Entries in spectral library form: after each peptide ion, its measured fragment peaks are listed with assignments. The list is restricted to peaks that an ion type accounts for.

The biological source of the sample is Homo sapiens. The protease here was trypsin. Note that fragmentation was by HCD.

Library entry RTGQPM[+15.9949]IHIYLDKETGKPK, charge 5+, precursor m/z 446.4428
226.155	27	y2-H2O
244.166	59	y2
258.155	33	b2
283.140	48	internal GQP
287.181	23	a3
315.177	100	b3
394.235	20	y7++
415.239	26	a4
426.208	21	b4-NH3
431.241	15	y11+++
442.741	17	y8-H2O++
443.236	68	b4
451.751	15	y8++
495.235	29	internal PM[+15.9949]IH
530.329	33	y5
589.824	35	y10++
590.325	36	y10++ isotope
595.989	81	y15+++
608.320	23	internal PM[+15.9949]IHI
641.362	10	y6-H2O
659.371	46	y6
714.893	21	y12++
Confidence: confident